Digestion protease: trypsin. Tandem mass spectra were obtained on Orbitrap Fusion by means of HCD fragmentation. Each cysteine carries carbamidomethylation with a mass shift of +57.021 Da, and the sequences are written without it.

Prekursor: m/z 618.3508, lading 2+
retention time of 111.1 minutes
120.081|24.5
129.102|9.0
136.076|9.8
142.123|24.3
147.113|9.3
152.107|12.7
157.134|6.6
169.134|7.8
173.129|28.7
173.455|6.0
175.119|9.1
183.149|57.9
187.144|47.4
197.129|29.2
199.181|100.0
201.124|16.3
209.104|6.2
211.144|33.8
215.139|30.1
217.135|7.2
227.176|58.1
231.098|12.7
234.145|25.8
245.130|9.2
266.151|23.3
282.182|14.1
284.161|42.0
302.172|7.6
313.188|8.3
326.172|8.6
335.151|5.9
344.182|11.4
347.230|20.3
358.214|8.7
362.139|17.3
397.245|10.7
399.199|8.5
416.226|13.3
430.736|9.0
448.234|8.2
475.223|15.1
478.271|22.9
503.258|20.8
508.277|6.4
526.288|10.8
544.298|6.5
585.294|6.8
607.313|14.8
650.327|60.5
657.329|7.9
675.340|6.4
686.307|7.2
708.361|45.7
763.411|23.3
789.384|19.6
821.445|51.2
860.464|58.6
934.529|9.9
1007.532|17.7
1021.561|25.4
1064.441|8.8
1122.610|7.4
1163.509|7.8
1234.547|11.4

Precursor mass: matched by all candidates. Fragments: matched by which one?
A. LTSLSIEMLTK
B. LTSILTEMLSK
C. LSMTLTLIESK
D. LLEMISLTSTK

Answer: B

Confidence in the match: 99%
What each peak is: 821.445 = y7+, 187.144 = a2+, 708.361 = y6+, 284.161 = b3-H2O+, 215.139 = b2+, 197.129 = b2-H2O+, 234.145 = y2+, 1021.561 = y9+, 478.271 = y4+, 347.230 = y3+, 362.139 = int TEM, 475.223 = int LTEM, 607.313 = y5+, 344.182 = int LTE, 397.245 = b4-H2O+, 934.529 = y8+, 147.113 = y1+, 129.102 = y1-H2O+, 326.172 = int LTE-H2O, 302.172 = b3+, 1122.610 = y10+
Probably co-isolated: IIFPIFSPSGR, charge 2, m/z 617.35; its peaks: 175.119 = y1+, 227.176 = b2+, 416.226 = y4+, 503.258 = y5+, 650.327 = y6+, 763.411 = y7+, 860.464 = y8+, 1007.532 = y9+